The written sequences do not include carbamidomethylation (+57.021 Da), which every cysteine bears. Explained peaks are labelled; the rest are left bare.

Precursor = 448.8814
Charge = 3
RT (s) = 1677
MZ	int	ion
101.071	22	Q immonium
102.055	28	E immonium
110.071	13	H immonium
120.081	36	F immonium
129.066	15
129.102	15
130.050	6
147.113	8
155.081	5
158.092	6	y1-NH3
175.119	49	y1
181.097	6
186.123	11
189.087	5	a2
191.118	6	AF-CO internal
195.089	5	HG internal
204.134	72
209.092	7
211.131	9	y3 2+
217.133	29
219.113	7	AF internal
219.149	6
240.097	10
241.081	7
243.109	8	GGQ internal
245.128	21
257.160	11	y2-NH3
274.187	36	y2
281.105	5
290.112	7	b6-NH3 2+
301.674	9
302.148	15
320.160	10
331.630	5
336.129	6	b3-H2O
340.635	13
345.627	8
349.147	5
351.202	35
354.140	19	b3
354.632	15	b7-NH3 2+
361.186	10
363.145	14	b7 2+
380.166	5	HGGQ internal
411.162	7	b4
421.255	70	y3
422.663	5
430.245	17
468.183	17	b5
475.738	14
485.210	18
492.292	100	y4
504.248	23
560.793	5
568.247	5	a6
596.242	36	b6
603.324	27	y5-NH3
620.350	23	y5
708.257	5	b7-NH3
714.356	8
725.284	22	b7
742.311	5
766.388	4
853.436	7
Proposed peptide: DTHGGQEQAFVR 99%
Calculated mass: 1343.6218 Da; Cleavages seen: 9 of 11; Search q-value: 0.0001; Protein match: Cullin-1 (AXG93_2167s1120, A0A176W563); Location: 425-436; Order not fixed by the main ion series: D1-H3

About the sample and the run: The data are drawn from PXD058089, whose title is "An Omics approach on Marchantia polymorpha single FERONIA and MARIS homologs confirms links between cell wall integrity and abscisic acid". The sample derives from Marchantia polymorpha. Recorded for this sample: run type: fraction series; material: thallus with rhizoids; pooled conditions: Tak-1, Tak-2, Mpfer-1, Mpmri-1; extract: strong cation exchange fractionation; fraction: SCX fraction 7. Digest: trypsin. Tandem mass spectra were obtained on Q Exactive Plus by means of HCD fragmentation.